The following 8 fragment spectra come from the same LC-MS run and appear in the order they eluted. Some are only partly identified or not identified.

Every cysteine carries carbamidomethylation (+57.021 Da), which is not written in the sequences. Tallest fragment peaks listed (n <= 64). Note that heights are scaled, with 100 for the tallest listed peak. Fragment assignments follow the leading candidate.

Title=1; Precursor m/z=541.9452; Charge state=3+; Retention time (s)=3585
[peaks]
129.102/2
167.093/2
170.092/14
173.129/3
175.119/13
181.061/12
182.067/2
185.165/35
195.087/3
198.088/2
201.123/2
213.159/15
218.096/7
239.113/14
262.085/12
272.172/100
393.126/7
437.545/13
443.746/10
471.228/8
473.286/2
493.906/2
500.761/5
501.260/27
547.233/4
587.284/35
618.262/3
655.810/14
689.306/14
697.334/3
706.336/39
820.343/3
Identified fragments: 706.336 = y12(2+); 185.165 = a2; 587.284 = y10(2+); 501.260 = y8(2+); 213.159 = b2; 239.113 = TH internal; 655.810 = y11(2+); 437.545 = y11(3+); 175.119 = y1; 443.746 = y7(2+); 471.228 = y12(3+); 195.087 = HG internal; 697.334 = y12-H2O(2+); 173.129 = VT-CO internal; 167.093 = HG-CO internal; 473.286 = y4; 201.123 = VT internal
Putative peptide: LVTHGDN(+0.98)REQALNR (very likely)
Mods: deamidation on N7; Elemental formula: C66H110N24O24; Mass error: +0.8 ppm; Measured neutral mass: 1622.814 Da

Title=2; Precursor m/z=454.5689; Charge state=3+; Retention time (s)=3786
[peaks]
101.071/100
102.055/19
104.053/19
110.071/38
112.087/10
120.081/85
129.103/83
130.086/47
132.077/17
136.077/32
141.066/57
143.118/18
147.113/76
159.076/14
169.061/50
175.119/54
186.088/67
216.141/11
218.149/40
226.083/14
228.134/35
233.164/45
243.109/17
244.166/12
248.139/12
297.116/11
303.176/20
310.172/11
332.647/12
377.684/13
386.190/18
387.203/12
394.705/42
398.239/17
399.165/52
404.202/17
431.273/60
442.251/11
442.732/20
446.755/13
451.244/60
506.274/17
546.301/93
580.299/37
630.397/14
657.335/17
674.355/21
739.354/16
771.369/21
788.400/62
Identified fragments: 101.071 = Imm-Q; 546.301 = y4; 120.081 = Imm-F; 186.088 = b2; 788.400 = y6; 451.244 = y7(2+); 431.273 = y3; 175.119 = y1; 169.061 = b2-NH3; 394.705 = y6(2+); 580.299 = y9-NH3(2+); 228.134 = LN internal; 674.355 = y5; 771.369 = y6-NH3; 442.732 = y7-NH3(2+); 303.176 = y2; 386.190 = y6-NH3(2+); 243.109 = NQ internal; 657.335 = y5-NH3; 297.116 = b3-NH3; 216.141 = y3(2+); 112.087 = Imm-R-NH3
Putative peptide: ANQFLNQN(+0.98)KQR (near certain)
Mods: deamidation on N8; Elemental formula: C57H92N20O19; Mass error: +0.1 ppm; Measured neutral mass: 1360.685 Da

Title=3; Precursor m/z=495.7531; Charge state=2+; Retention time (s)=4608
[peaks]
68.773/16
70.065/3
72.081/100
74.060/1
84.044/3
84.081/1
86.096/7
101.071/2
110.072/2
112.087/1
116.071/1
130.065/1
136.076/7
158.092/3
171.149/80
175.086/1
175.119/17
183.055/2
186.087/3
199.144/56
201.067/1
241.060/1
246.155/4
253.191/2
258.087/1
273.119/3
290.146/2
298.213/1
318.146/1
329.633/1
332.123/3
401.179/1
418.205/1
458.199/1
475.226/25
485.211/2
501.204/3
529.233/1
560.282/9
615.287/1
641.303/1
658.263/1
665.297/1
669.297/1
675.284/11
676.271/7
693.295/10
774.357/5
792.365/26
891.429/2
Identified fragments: 72.081 = Imm-V; 171.149 = a2; 199.144 = b2; 792.365 = y6; 475.226 = y4; 175.119 = y1; 675.284 = y5-H2O; 693.295 = y5; 676.271 = y5-NH3; 774.357 = y6-H2O; 158.092 = y1-NH3; 273.119 = y2-NH3; 186.087 = GQ internal; 84.044 = Imm-Q-NH3; 891.429 = y7; 101.071 = Imm-Q; 290.146 = y2; 298.213 = b3; 458.199 = y4-NH3; 418.205 = y3; 318.146 = VW(+31.99) internal; 112.087 = Imm-R-NH3; 401.179 = y3-NH3
Putative peptide: VVVW(+31.99)GQDR (very likely)
Mods: dioxidation on W4; Elemental formula: C43H67N13O14; Mass error: -1.4 ppm; Measured neutral mass: 989.492 Da

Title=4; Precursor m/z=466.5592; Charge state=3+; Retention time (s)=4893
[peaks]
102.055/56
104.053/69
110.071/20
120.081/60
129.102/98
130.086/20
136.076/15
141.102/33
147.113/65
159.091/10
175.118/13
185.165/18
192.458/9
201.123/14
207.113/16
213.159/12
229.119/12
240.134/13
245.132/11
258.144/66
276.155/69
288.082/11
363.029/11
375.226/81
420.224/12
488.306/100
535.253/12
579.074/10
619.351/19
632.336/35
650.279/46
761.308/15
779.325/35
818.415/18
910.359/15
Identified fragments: 488.306 = y4; 129.102 = y1-H2O; 375.226 = y3; 276.155 = y2; 104.053 = Imm-M; 258.144 = y2-H2O; 147.113 = y1; 120.081 = Imm-F; 102.055 = Imm-E; 650.279 = b6; 779.325 = b7; 130.086 = y1-NH3; 619.351 = y5; 185.165 = LV-CO internal; 910.359 = b8; 761.308 = b7-H2O; 201.123 = VE-CO internal; 420.224 = b4; 213.159 = LV internal; 229.119 = VE internal; 535.253 = b5; 288.082 = GN(+0.98)D internal; 245.132 = ML internal
Putative peptide: KSFGN(+0.98)DEMLVEK (near certain)
Mods: deamidation on N5; Elemental formula: C60H96N14O22S; Mass error: +1.0 ppm; Measured neutral mass: 1396.656 Da

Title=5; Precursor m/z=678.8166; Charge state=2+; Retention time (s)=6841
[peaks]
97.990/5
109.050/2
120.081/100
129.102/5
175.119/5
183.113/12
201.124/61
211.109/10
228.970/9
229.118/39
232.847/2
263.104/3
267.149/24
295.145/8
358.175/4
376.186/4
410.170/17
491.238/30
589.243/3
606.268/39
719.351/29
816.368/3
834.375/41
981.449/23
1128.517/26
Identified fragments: 120.081 = Imm-F; 201.124 = a2; 834.375 = y7; 229.118 = b2; 606.268 = y5; 491.238 = y4; 719.351 = y6; 1128.517 = y9; 267.149 = FF-CO internal; 981.449 = y8; 410.170 = FFD internal; 211.109 = b2-H2O; 295.145 = FF internal; 175.119 = y1; 376.186 = b3; 358.175 = b3-H2O; 816.368 = y7-H2O; 263.104 = FD internal; 589.243 = y5-NH3
Putative peptide: EVFFDLN(+0.98)GQMR (near certain)
Mods: deamidation on N7; Elemental formula: C60H89N15O19S; Mass error: +0.5 ppm; Measured neutral mass: 1355.619 Da

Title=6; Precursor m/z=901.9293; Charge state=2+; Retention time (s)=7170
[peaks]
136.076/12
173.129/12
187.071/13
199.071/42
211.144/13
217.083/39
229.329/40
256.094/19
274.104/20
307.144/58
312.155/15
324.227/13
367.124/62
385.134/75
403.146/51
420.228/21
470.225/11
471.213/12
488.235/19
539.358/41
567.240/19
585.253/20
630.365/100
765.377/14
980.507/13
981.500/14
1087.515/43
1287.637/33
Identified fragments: none
Putative peptide: not identified
Measured neutral mass: 1801.844 Da

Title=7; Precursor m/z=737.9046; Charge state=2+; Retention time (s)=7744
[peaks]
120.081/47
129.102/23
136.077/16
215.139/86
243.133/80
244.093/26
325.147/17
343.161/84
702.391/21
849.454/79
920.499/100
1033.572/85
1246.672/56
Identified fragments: 920.499 = y9; 1033.572 = y10; 343.161 = b3; 849.454 = y8; 120.081 = Imm-F; 244.093 = b2; 702.391 = y7; 325.147 = b3-H2O
Putative peptide: QDVVIAFASALNAR (very likely)
Mods: none; Elemental formula: C65H107N19O20; Mass error: +0.5 ppm; Measured neutral mass: 1473.795 Da

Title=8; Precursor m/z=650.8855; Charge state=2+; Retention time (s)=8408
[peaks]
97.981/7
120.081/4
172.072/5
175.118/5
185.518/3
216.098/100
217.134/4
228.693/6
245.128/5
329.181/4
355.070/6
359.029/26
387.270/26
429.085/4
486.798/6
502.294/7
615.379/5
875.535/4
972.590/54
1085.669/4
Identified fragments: 216.098 = b2; 972.590 = y8; 387.270 = y3; 502.294 = y4; 486.798 = y8(2+); 245.128 = PF internal; 615.379 = y5; 175.118 = y1; 1085.669 = y9; 875.535 = y7; 217.134 = PF-CO internal; 329.181 = b3; 120.081 = Imm-F
Putative peptide: TNIPFLLN(+0.98)VLR (near certain)
Mods: deamidation on N8; Elemental formula: C61H101N15O16; Mass error: +1.1 ppm; Measured neutral mass: 1299.756 Da

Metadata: This sample is of Caenorhabditis elegans origin. Conditions of this sample: material: whole animals, neuronal proteins labelled by TurboID; genotype: pkc-1(nj3) loss of function; pan-neuronal TurboID; time: young adult; extract: streptavidin-enriched proteins, total peptides. Digestion: trypsin. Instrument: Q Exactive HF, HCD.